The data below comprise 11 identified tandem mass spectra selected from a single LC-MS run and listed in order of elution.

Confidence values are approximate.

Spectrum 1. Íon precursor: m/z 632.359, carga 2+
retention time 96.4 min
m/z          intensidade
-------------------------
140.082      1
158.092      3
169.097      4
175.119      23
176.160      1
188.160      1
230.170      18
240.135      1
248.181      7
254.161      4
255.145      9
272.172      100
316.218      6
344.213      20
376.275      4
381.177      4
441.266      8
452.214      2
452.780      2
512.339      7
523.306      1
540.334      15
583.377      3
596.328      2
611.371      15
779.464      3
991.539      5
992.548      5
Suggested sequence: (+229.16)-NPVAPAPDPR isolated at M+1 (99%)
Molecular formula: C53[13C]4H92N15[15N]O16
Backbone bonds with an ion: 7 of 9
Peak identities: y1-NH3+ = 158.092, internal AP = 169.097, y1+ = 175.119, whole tag = 230.170, internal APA = 240.135, y2-H2O+ = 254.161, y2-NH3+ = 255.145, y2+ = 272.172, a1+ = 316.218, b1+ = 344.213, internal PAPD = 381.177, b2+ = 441.266, a3+ = 512.339, b3-NH3+ = 523.306, b3+ = 540.334, a4+ = 583.377, b4+ = 611.371, b6+ = 779.464, b8+ = 991.539, b8+ 13C = 992.548

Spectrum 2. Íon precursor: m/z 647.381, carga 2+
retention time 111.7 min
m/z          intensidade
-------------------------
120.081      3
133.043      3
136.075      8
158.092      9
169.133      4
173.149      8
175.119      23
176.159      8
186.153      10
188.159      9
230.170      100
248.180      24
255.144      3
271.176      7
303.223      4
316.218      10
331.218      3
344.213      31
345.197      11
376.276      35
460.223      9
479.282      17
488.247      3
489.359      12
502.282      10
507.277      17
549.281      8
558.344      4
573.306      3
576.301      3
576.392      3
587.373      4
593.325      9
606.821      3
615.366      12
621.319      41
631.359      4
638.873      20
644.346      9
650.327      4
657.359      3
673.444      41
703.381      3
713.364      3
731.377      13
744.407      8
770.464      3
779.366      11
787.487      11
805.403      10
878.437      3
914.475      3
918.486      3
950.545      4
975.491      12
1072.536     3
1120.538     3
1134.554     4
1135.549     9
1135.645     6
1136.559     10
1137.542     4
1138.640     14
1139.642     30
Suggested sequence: (+229.16)-NYNPSLK(+229.16) (99%)
Molecular formula: C53[13C]8H98N12[15N]2O16
Backbone bonds with an ion: 6 of 6
Peak identities: Imm-Y = 136.075, whole tag = 230.170, a1+ = 316.218, b1+ = 344.213, y1+ = 376.276, a2+ = 479.282, y2+ = 489.359, b2+ = 507.277, y3+ = 576.392, a3+ = 593.325, b3+ = 621.319, prec-NH3++ = 638.873, y4+ = 673.444, y5-NH3+ = 770.464, y5+ = 787.487, b5+ = 805.403, b6+ = 918.486, y6+ = 950.545

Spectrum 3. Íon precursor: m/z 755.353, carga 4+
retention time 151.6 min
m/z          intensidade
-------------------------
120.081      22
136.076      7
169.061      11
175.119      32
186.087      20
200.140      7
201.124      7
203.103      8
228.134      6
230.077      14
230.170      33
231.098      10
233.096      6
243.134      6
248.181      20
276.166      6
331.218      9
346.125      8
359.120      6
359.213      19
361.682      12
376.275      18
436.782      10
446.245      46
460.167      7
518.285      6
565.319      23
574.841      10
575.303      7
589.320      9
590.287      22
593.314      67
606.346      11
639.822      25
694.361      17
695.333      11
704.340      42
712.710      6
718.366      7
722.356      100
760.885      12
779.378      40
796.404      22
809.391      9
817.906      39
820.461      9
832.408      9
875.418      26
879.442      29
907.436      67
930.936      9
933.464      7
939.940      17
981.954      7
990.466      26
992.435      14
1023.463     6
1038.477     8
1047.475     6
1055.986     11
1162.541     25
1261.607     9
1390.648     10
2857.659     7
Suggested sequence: (+229.16)-ESFEGQMTEDNIEVGIC(+57.02)NEAGFRR isolated at M+1 (99%)
Molecular formula: C123[13C]4H198N35[15N]O45S2
Backbone bonds with an ion: 17 of 23
Peak identities: Imm-F = 120.081, y1+ = 175.119, internal GQ = 186.087, internal NI-CO = 200.140, internal TE-CO = 203.103, internal NI = 228.134, internal DN = 230.077, whole tag = 230.170, internal TE = 231.098, internal MT = 233.096, internal IE = 243.134, y2+ = 331.218, internal TED = 346.125, internal EDN = 359.120, b1+ = 359.213, b2+ = 446.245, internal TEDN = 460.167, y4-NH3+ = 518.285, a3+ = 565.319, b3-H2O+ = 575.303, y5-NH3+ = 589.320, y10++ = 590.287, b3+ = 593.314, y5+ = 606.346, y11++ = 639.822, a4+ = 694.361, y12-H2O++ = 695.333, y12++ = 704.340, y6-NH3+ = 718.366, b4+ = 722.356, y13++ = 760.885, b5+ = 779.378, y14-NH3++ = 809.391, y14++ = 817.906, y7-NH3+ = 832.408, y15++ = 875.418, a6+ = 879.442, b6+ = 907.436, y16-H2O++ = 930.936, y16++ = 939.940, y17-NH3++ = 981.954, y17++ = 990.466, y8-NH3+ = 992.435, b7+ = 1038.477, y18-NH3++ = 1047.475, y18++ = 1055.986, y10-NH3+ = 1162.541, y11-NH3+ = 1261.607, y12-NH3+ = 1390.648

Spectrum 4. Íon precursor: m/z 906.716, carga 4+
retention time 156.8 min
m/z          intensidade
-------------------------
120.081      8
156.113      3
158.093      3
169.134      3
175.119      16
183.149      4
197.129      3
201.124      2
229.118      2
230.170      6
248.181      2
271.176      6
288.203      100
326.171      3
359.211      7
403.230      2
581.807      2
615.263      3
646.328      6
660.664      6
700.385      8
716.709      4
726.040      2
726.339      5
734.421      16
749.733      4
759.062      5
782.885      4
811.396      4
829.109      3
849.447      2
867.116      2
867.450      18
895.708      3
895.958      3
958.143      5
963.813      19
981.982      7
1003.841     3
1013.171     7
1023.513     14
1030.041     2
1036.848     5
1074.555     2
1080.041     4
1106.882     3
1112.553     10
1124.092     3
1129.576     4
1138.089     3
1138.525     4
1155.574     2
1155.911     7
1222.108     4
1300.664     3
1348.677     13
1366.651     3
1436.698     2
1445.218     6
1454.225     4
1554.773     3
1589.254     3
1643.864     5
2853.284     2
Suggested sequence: (+229.16)-ETTRPFSNEC(+57.02)LGTTRPVVPIDSSDFALDIR isolated at M+1 (99%)
Molecular formula: C154[13C]4H253N42[15N]O52S
Backbone bonds with an ion: 16 of 29
Peak identities: Imm-F = 120.081, y1-NH3+ = 158.093, internal PV-CO = 169.134, y1+ = 175.119, internal PV = 197.129, internal ID-CO = 201.124, internal ID = 229.118, whole tag = 230.170, y2-NH3+ = 271.176, y2+ = 288.203, internal PID = 326.171, b1+ = 359.211, y3+ = 403.230, b8++ = 581.807, internal PIDSSD = 615.263, b9++ = 646.328, b15+++ = 660.664, b4-NH3+ = 700.385, b17+++ = 726.040, b10++ = 726.339, y6+ = 734.421, b18+++ = 759.062, b11++ = 782.885, b12++ = 811.396, b20+++ = 829.109, y7+ = 849.447, b21+++ = 867.450, b24+++ = 963.813, b15-NH3++ = 981.982, y9+ = 1023.513, y19++ = 1030.041, b17-NH3++ = 1080.041, b28+++ = 1112.553, b18-NH3++ = 1129.576, b18++ = 1138.089, y22-H2O++ = 1222.108, b21++ = 1300.664, y12+ = 1348.677, b24-NH3++ = 1436.698, b24++ = 1445.218, y15+ = 1643.864

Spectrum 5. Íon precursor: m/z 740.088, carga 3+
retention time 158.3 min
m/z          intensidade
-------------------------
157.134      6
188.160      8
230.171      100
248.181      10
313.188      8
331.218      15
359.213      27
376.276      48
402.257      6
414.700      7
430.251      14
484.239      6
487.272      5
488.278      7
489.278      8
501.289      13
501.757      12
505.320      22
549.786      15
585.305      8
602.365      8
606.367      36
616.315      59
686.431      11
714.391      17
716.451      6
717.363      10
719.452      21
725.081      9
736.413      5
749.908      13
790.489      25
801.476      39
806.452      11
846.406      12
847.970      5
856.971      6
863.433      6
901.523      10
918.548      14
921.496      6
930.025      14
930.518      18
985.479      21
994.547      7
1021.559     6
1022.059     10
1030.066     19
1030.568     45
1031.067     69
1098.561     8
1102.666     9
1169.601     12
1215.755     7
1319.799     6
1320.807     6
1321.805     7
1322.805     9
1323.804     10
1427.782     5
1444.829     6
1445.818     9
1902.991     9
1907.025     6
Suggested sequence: (+229.16)-EAADTERLALQALTEK(+229.16) isolated at M+1 (99%)
Molecular formula: C90[13C]8H167N23[15N]2O32
Backbone bonds with an ion: 14 of 15
Peak identities: whole tag = 230.171, internal ALQ = 313.188, a1+ = 331.218, b1+ = 359.213, y1+ = 376.276, a2+ = 402.257, b2+ = 430.251, b3+ = 501.289, b7++ = 501.757, y2+ = 505.320, b8-NH3++ = 549.786, b9-NH3++ = 585.305, y3+ = 606.367, b4+ = 616.315, y10++ = 686.431, b11++ = 714.391, b5+ = 717.363, y4+ = 719.452, b12++ = 749.908, y5+ = 790.489, y12++ = 801.476, b13++ = 806.452, b6+ = 846.406, b14-H2O++ = 847.970, b14++ = 856.971, y6-NH3+ = 901.523, y6+ = 918.548, b15++ = 921.496, y15++ = 930.025, b7-NH3+ = 985.479, b8-NH3+ = 1098.561, y8+ = 1102.666, b9-NH3+ = 1169.601, y9+ = 1215.755, b11+ = 1427.782

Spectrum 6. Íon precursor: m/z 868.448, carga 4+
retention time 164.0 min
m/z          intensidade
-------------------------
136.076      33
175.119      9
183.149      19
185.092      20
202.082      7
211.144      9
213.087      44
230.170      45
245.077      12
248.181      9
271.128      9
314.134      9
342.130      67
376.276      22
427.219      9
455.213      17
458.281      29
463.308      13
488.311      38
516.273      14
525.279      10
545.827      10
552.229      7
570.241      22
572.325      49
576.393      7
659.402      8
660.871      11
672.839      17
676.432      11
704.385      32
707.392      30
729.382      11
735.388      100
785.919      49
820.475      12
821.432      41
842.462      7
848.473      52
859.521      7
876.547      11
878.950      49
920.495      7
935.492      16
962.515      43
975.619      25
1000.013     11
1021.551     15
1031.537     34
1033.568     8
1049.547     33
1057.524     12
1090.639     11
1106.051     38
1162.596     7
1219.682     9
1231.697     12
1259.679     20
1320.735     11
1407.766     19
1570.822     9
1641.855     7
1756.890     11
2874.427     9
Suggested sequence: (+229.16)-LDNYLNSPLPDEIDAYSTEDVTVSGRK(+229.16) isolated at M+1 (99%)
Molecular formula: C146[13C]8H243N35[15N]2O53
Backbone bonds with an ion: 22 of 26
Peak identities: Imm-Y = 136.076, internal PL-CO = 183.149, internal SP = 185.092, internal NS = 202.082, internal PL = 211.144, internal PD = 213.087, whole tag = 230.170, internal DE = 245.077, internal PDE = 342.130, y1+ = 376.276, internal LPDE = 455.213, b2+ = 458.281, y7++ = 488.311, y8++ = 545.827, internal PDEID = 570.241, b3+ = 572.325, y4-NH3+ = 659.402, y10++ = 660.871, y4+ = 676.432, y11++ = 704.385, a4+ = 707.392, b4+ = 735.388, y12++ = 785.919, a5+ = 820.475, y13++ = 821.432, b5+ = 848.473, y6-NH3+ = 859.521, y6+ = 876.547, y14++ = 878.950, y15++ = 935.492, b6+ = 962.515, y7+ = 975.619, y16++ = 1000.013, a7+ = 1021.551, b7-H2O+ = 1031.537, b7+ = 1049.547, y17++ = 1057.524, y8+ = 1090.639, y18++ = 1106.051, y19++ = 1162.596, y9+ = 1219.682, b9+ = 1259.679, y10+ = 1320.735, y11+ = 1407.766, y12+ = 1570.822, y13+ = 1641.855, y14+ = 1756.890

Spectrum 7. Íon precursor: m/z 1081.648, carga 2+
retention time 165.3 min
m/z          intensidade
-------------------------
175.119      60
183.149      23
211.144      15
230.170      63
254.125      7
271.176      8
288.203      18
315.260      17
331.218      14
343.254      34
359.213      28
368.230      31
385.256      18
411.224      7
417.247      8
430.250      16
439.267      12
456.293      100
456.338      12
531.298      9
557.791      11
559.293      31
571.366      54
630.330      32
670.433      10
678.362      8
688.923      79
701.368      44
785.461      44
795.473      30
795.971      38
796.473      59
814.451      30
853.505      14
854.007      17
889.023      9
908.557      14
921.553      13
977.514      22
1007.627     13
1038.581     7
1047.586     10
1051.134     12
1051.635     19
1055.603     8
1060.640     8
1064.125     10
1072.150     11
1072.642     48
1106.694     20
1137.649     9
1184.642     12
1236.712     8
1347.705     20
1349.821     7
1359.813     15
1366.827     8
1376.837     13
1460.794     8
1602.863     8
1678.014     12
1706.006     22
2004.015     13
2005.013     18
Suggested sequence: (+229.16)-LLDVDNRVVLPIEAPIR isolated at M+1 (99%)
Molecular formula: C95[13C]4H170N25[15N]O27
Backbone bonds with an ion: 13 of 16
Peak identities: y1+ = 175.119, internal LP-CO = 183.149, internal LP = 211.144, whole tag = 230.170, y2-NH3+ = 271.176, y2+ = 288.203, a1+ = 315.260, b1+ = 343.254, y3-NH3+ = 368.230, y3+ = 385.256, internal PIEA = 411.224, y4-NH3+ = 439.267, y4+ = 456.293, b2+ = 456.338, b3+ = 571.366, b4+ = 670.433, y12++ = 688.923, b5+ = 785.461, y7+ = 795.473, y14++ = 795.971, y14++ 13C = 796.473, b13++ = 853.505, b13++ 13C = 854.007, b14++ = 889.023, y8+ = 908.557, y9+ = 1007.627, b7-NH3+ = 1038.581, b7+ = 1055.603, prec-H2O++ = 1072.150, prec-NH3++ = 1072.642, y10+ = 1106.694, b8-NH3+ = 1137.649, b9-NH3+ = 1236.712, y12-NH3+ = 1359.813, b10+ = 1366.827, y12+ = 1376.837, a13+ = 1678.014, b13+ = 1706.006

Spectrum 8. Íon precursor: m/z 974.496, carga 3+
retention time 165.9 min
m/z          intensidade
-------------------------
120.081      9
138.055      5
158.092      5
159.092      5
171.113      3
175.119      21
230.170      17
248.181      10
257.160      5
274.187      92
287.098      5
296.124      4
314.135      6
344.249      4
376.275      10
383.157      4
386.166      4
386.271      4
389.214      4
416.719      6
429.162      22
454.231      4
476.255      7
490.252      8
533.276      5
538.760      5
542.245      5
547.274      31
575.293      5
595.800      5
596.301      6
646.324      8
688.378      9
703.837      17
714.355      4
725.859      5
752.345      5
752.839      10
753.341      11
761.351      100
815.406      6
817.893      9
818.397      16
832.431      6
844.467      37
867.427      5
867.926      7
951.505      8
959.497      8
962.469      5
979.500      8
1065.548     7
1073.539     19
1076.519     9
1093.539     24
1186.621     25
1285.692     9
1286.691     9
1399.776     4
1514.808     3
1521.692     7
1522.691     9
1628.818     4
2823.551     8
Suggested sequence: (+229.16)-RNC(+57.02)ATFNPTDDLVLNDGVLWDVR isolated at M+2 (99%)
Molecular formula: C124[13C]4H200N35[15N]O40S
Backbone bonds with an ion: 18 of 22
Peak identities: Imm-F = 120.081, y1-NH3+ = 158.092, Imm-W = 159.092, y1+ = 175.119, whole tag = 230.170, y2-NH3+ = 257.160, y2+ = 274.187, internal NDG = 287.098, internal PTD-H2O = 296.124, internal PTD = 314.135, internal NDGV = 386.166, b1+ = 386.271, y3+ = 389.214, b5++ = 416.719, internal PTDD = 429.162, b6++ = 490.252, b7-NH3++ = 538.760, internal PTDDL = 542.245, b7++ = 547.274, y4+ = 575.293, b8++ = 595.800, b8++ 13C = 596.301, b9++ = 646.324, y5+ = 688.378, b10++ = 703.837, b4-NH3+ = 714.355, b11-H2O++ = 752.345, b11-NH3++ = 752.839, b11-NH3++ 13C = 753.341, b11++ = 761.351, b5-NH3+ = 815.406, b12++ = 817.893, b12++ 13C = 818.397, b5+ = 832.431, y7+ = 844.467, b13++ = 867.427, b13++ 13C = 867.926, a6+ = 951.505, y8+ = 959.497, b6-NH3+ = 962.469, b6+ = 979.500, a7+ = 1065.548, y9+ = 1073.539, b7-NH3+ = 1076.519, b7+ = 1093.539, y10+ = 1186.621, y11+ = 1285.692, y11+ 13C = 1286.691, b11+ = 1521.692, b11+ 13C = 1522.691, y14+ = 1628.818

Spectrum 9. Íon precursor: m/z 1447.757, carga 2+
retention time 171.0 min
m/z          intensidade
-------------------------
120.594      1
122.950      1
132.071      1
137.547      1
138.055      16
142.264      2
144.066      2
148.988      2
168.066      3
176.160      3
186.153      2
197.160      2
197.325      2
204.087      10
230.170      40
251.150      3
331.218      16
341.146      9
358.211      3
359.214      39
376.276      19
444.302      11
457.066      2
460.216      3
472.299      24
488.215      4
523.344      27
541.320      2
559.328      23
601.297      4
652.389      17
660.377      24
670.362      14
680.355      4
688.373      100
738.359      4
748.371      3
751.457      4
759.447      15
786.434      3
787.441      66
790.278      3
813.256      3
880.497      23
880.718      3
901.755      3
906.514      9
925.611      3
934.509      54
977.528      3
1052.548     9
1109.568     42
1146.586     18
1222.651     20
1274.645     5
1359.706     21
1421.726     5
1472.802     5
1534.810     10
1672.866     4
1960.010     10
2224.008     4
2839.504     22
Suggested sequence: (+229.16)-EISEVFPDQFIHLGGDEVEFK(+229.16) isolated at M+1 (99%)
Molecular formula: C128[13C]8H203N27[15N]2O40
Backbone bonds with an ion: 18 of 20
Peak identities: whole tag = 230.170, internal IH = 251.150, a1+ = 331.218, internal PDQ = 341.146, b1+ = 359.214, y1+ = 376.276, a2+ = 444.302, b2+ = 472.299, internal FPDQ = 488.215, y2+ = 523.344, b3-H2O+ = 541.320, b3+ = 559.328, internal PDQFI = 601.297, y3+ = 652.389, a4+ = 660.377, b4-H2O+ = 670.362, y10++ = 680.355, b4+ = 688.373, internal PDQFIH = 738.359, y4+ = 751.457, a5+ = 759.447, b5+ = 787.441, y5+ = 880.497, a6+ = 906.514, b6+ = 934.509, y6-H2O+ = 977.528, y7+ = 1052.548, y8+ = 1109.568, b8+ = 1146.586, y9+ = 1222.651, b9+ = 1274.645, y10+ = 1359.706, b10+ = 1421.726, y11+ = 1472.802, b11+ = 1534.810, y15+ = 1960.010

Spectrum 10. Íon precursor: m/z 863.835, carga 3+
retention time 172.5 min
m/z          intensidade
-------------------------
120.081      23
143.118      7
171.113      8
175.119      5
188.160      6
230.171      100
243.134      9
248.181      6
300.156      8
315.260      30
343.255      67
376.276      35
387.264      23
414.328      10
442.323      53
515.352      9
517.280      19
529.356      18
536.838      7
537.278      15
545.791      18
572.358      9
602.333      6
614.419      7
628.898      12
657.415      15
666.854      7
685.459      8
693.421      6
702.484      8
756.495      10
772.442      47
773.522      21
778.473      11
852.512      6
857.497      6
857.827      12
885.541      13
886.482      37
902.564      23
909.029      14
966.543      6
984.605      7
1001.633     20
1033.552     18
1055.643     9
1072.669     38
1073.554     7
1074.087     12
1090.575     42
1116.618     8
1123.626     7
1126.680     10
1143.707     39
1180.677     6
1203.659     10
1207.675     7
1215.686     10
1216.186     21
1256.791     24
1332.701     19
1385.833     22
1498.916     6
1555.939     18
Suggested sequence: (+229.16)-LVSQDNFGLELAAVEAAVRK(+229.16) isolated at M+1 (99%)
Molecular formula: C110[13C]8H196N28[15N]2O34
Backbone bonds with an ion: 17 of 19
Peak identities: Imm-F = 120.081, internal GL-CO = 143.118, internal GL = 171.113, whole tag = 230.171, internal LE = 243.134, internal GLE = 300.156, a1+ = 315.260, b1+ = 343.255, y1+ = 376.276, y5++ = 387.264, a2+ = 414.328, b2+ = 442.323, y2-NH3+ = 515.352, b3+ = 529.356, y8++ = 536.838, y9++ = 572.358, y3-NH3+ = 614.419, y10++ = 628.898, b4+ = 657.415, y4-NH3+ = 685.459, y11++ = 693.421, y4+ = 702.484, y5-NH3+ = 756.495, b5+ = 772.442, y5+ = 773.522, y13++ = 778.473, prec-H2O+++ = 857.497, prec-NH3+++ = 857.827, y6-NH3+ = 885.541, b6+ = 886.482, y6+ = 902.564, y15++ = 909.029, y16++ = 966.543, y7-NH3+ = 984.605, y7+ = 1001.633, b7+ = 1033.552, y8-NH3+ = 1055.643, y8+ = 1072.669, b8-NH3+ = 1073.554, y18++ = 1074.087, b8+ = 1090.575, y19++ = 1123.626, y9-NH3+ = 1126.680, y9+ = 1143.707, b9+ = 1203.659, y10+ = 1256.791, b10+ = 1332.701, y11+ = 1385.833, y12+ = 1498.916, y13+ = 1555.939

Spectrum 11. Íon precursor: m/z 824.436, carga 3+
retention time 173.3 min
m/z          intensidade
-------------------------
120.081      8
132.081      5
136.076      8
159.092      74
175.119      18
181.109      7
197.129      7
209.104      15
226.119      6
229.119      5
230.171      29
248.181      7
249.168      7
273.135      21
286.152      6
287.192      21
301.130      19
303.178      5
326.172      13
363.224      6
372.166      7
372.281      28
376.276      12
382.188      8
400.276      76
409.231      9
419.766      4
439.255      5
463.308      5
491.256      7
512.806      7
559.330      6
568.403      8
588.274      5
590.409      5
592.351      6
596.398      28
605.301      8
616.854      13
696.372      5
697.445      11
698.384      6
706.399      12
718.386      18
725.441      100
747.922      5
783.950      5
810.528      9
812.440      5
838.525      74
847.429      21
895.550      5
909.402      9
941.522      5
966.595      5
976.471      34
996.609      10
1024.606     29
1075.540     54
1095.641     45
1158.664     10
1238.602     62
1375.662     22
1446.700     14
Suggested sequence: (+229.16)-GIPVELWAHYVEELNSTQR isolated at M+1 (99%)
Molecular formula: C109[13C]4H173N28[15N]O33
Backbone bonds with an ion: 16 of 18
Peak identities: Imm-Y = 136.076, Imm-W = 159.092, y1+ = 175.119, internal AH-CO = 181.109, internal PV = 197.129, internal AH = 209.104, internal VE = 229.119, whole tag = 230.171, internal HY-CO = 273.135, y2-NH3+ = 286.152, b1+ = 287.192, internal HY = 301.130, y2+ = 303.178, internal PVE = 326.172, internal AHY = 372.166, a2+ = 372.281, b2+ = 400.276, internal IPVE = 439.255, y4+ = 491.256, a4+ = 568.403, y5-NH3+ = 588.274, b4+ = 596.398, y5+ = 605.301, b9++ = 616.854, internal PVELWA = 696.372, a5+ = 697.445, b10++ = 698.384, y6+ = 718.386, b5+ = 725.441, b11++ = 747.922, a6+ = 810.528, b12++ = 812.440, b6+ = 838.525, y7+ = 847.429, y8+ = 976.471, a7+ = 996.609, b7+ = 1024.606, y9+ = 1075.540, b8+ = 1095.641, y10+ = 1238.602, y11+ = 1375.662, y12+ = 1446.700

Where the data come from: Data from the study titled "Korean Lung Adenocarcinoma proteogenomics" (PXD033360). Taxonomy: Homo sapiens. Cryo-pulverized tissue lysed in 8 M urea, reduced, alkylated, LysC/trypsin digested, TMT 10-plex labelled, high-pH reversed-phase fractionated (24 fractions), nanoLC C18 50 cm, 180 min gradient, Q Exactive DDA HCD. The sample: material: lung tissue; clinical group: never-smoker lung adenocarcinoma without EGFR or ALK alteration; extract: tryptic peptides, high-pH reversed-phase fraction, global proteome; fraction: 8. Digestion enzyme: trypsin. Acquired on Q Exactive with HCD.